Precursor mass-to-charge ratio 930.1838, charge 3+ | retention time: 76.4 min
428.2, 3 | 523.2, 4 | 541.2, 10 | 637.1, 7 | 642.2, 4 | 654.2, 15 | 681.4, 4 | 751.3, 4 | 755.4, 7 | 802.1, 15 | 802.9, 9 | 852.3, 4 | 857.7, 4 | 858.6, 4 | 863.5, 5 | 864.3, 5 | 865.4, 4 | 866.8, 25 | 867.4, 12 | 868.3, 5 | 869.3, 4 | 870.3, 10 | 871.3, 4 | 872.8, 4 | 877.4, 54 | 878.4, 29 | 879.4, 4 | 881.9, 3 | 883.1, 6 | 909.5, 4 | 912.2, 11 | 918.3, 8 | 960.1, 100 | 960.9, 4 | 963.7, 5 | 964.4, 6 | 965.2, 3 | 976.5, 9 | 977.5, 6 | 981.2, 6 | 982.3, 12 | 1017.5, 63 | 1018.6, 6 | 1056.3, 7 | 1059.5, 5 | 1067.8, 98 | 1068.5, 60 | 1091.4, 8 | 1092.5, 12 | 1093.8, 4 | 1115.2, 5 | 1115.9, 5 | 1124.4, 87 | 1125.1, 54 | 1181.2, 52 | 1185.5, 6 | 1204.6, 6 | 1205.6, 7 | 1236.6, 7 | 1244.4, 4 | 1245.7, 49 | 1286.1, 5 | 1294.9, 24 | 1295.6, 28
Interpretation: AQVEIITDGEEPAEMIQVLGPK[+6.0201]PALK[+6.0201]
Confidence: 90%
Other candidates: none found
Elemental formula: C111[13C]12H206N30O40S | Monoisotopic mass: 2787.5131 Da | Precursor error: +5.9 ppm | Protein match: Macrophage-capping protein (Capg, P24452) | Location: 208-233 | Species: Mus musculus | Precursor neutral mass: 2787.530 Da
Assignments: b4 at 428.2, b5-H2O at 523.2, b5 at 541.2, b6 at 654.2, b7 at 755.4, b8-H2O at 852.3, y16²⁺ at 866.8, b8 at 870.3, b8 13C at 871.3, y18²⁺ at 960.1, y19²⁺ at 1017.5, b10 at 1056.3, y20²⁺ at 1067.8, y21²⁺ at 1124.4, y22²⁺ at 1181.2, b11 at 1185.5, y23²⁺ at 1245.7, y24²⁺ at 1295.6

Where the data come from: Material from Mus musculus was analysed. The sample: strain: TtT/GF; material: cultured cells; silac mix: vehicle (light) and SB431542 TGFβ receptor I inhibitor (heavy); fraction: fraction 3. Digestion enzyme: trypsin. Measured on LTQ Orbitrap. Fragments were measured at unit resolution, so match them within 0.5 m/z.